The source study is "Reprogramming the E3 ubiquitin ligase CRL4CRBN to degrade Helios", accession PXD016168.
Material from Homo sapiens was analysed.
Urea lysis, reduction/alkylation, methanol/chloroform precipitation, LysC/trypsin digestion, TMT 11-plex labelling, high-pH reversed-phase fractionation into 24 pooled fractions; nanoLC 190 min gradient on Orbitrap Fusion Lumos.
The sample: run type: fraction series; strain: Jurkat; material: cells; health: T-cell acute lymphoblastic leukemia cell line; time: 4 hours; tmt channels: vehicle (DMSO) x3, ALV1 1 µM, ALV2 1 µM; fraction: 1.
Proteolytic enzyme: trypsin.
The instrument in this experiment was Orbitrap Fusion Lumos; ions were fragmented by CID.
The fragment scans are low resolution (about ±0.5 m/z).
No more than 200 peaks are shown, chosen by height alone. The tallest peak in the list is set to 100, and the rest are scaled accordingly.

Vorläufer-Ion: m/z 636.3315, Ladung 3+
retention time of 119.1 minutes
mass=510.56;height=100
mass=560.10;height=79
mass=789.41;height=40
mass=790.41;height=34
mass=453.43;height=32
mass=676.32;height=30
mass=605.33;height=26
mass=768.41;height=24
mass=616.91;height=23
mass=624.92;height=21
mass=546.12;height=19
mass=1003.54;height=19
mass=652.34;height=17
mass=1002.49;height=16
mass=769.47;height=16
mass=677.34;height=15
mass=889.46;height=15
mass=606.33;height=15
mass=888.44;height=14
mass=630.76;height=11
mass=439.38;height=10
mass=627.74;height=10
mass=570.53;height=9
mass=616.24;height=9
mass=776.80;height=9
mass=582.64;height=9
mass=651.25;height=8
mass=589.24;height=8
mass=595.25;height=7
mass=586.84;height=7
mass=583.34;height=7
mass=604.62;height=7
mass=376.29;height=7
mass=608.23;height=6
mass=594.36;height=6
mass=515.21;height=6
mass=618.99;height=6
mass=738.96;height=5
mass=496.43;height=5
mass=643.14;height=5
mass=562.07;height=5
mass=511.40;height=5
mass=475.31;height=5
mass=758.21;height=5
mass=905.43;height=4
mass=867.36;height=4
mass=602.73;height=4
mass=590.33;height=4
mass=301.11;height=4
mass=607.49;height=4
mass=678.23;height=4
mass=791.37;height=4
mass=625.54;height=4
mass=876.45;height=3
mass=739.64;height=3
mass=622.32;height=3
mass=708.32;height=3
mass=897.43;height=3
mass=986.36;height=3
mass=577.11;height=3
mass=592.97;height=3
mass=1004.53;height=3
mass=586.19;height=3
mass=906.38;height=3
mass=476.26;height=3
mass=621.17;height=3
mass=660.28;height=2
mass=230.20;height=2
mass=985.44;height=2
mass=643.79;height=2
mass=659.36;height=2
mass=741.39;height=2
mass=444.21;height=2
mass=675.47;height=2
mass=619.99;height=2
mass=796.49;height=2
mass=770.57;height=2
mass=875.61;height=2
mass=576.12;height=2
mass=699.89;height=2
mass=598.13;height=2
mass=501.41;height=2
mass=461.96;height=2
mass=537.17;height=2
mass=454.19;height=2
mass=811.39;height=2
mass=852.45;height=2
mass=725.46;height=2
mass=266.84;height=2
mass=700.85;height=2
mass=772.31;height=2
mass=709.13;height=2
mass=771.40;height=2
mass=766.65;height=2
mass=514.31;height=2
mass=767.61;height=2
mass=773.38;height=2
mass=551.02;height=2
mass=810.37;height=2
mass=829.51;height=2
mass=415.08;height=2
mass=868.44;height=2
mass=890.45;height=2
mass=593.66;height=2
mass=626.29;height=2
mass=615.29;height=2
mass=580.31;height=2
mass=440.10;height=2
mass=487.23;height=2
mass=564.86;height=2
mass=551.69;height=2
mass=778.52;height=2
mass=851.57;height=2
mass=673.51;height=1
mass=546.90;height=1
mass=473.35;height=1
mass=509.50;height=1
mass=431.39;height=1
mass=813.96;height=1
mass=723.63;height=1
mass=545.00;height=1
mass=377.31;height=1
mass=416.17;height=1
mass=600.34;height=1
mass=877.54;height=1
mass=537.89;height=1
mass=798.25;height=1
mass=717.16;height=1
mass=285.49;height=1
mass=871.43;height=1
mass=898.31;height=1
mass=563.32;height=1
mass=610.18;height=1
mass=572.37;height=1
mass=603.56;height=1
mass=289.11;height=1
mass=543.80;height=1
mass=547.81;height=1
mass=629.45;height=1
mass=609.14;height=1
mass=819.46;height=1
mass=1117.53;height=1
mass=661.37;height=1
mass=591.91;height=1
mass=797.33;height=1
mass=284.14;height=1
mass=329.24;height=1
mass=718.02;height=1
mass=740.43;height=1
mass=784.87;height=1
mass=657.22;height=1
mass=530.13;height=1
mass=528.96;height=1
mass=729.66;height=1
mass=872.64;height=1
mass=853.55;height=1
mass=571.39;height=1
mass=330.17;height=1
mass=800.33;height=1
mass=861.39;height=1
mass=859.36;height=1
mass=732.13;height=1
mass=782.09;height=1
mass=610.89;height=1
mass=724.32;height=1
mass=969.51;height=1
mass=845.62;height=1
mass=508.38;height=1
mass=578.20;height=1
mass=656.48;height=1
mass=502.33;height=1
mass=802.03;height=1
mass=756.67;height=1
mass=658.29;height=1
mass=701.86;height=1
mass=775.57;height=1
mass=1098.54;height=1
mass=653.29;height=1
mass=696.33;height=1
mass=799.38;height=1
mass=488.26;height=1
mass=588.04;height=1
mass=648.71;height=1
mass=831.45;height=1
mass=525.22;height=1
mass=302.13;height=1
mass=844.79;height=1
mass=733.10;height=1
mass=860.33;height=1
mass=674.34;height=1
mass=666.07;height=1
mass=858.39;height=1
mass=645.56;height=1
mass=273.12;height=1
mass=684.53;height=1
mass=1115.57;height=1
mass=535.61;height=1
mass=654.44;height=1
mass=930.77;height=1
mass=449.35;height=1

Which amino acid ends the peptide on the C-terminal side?
Arginine (R)

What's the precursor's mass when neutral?
(m/z − 1.00728) × 3 = 1905.973 Da.

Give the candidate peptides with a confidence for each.
(+229.16)-VFEYHNVLSNWNR - almost certain

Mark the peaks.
{"453.43": "b5++", "475.31": "y3", "510.56": "b6++", "560.10": "b7++", "570.53": "y9++", "589.24": "y4", "590.33": "y4 isotope", "605.33": "b3", "616.24": "b8++", "676.32": "y5", "677.34": "y5 isotope", "768.41": "b4", "789.41": "y6", "888.44": "y7", "905.43": "b5", "906.38": "b5 isotope", "1002.49": "y8"}

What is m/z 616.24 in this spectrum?
Assignment for m/z 616.24: b8++, i.e. the first 8 residues (VFEYHNVL), charge 2+.

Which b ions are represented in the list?
b3, b4, b5, b6, b7 and b8.

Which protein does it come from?
Amyloid protein-binding protein 2 (APPBP2, Q92624), residues 533 to 545.

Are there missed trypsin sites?
Zero missed sites.